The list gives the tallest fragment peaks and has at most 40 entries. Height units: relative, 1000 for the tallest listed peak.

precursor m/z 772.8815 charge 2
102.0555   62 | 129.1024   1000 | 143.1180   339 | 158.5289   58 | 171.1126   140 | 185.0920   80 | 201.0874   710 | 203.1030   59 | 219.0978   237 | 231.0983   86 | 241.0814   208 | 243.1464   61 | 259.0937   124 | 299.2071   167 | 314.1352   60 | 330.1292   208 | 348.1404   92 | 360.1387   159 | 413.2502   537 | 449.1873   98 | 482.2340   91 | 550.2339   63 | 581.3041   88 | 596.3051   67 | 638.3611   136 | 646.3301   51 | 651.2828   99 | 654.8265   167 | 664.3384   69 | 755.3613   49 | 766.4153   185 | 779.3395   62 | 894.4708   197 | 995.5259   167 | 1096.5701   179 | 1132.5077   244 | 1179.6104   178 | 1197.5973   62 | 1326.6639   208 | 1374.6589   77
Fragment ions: 102.0555: immonium E, 143.1180: a(2), 171.1126: b(2), 185.0920: internal TT-H2O, 201.0874: y(2)-H2O, 203.1030: internal TT, 219.0978: y(2), 231.0983: internal TE, 241.0814: internal EE-H2O, 243.1464: internal KN, 259.0937: internal EE, 299.2071: b(3), 330.1292: y(3)-H2O, 348.1404: y(3), 360.1387: internal TEE, 413.2502: b(4), 449.1873: y(4), 482.2340: internal PQQQ, 550.2339: y(5), 638.3611: b(6), 651.2828: y(6), 654.8265: b(12)-H2O++, 766.4153: b(7), 779.3395: y(7), 894.4708: b(8), 995.5259: b(9), 1096.5701: b(10), 1132.5077: y(10), 1179.6104: b(11)-H2O, 1326.6639: b(12), 1374.6589: y(12)
Candidates:
#1 AVKNPQQQTTTEEA, 99%
Error: +0.4 ppm | Explained intensity: 78% | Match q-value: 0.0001 | From protein: Motility protein A (motA, P09348) | Protein positions: 282-295 | Organism: Escherichia coli | Order taken from the database: A1-V2, P5-Q6, E13-A14

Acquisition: Sample species: Escherichia coli. The sample: strain: chi1488 (minicell-producing); material: minicells (cell poles); extract: anti-GFP pull-down of MS2-GFP-bound RNA, on-bead tryptic digest. Protease: trypsin. Measurements were performed with Q Exactive Plus as the instrument. Where isotope peaks gave a fragment's charge, it was converted to its singly charged m/z.